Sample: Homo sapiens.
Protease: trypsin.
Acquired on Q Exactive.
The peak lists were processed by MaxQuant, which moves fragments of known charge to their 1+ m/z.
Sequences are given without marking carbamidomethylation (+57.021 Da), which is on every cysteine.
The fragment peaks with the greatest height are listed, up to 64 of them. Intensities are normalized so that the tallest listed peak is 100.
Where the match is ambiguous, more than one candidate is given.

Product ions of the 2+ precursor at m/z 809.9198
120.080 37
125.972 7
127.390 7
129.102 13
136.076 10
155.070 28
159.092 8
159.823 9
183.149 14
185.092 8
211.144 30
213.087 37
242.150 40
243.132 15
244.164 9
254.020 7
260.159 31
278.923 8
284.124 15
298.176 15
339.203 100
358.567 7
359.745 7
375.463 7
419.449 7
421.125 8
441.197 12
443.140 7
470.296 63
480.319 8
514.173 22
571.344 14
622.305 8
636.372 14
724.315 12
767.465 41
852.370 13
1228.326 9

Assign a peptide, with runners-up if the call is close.
DDPDAPLQPVTPLQL
How sure: 99%

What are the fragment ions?
- PLQ internal, 339.203
- y4, 470.296
- y7, 767.465
- y2-H2O, 242.150
- y2, 260.159
- b5, 514.173
- y2-NH3, 243.132
- PDA internal, 284.124
- PVT internal, 298.176
- y5, 571.344
- PLQPVT internal, 636.372
- b8, 852.370
- b7, 724.315
- b4, 443.140

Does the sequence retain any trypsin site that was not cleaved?
No.

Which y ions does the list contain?
y2, y4, y5 and y7.

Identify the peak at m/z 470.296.
That peak, m/z 470.296, is y4: the last 4 residues (PLQL), charge 1+.

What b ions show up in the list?
b4, b5, b7 and b8.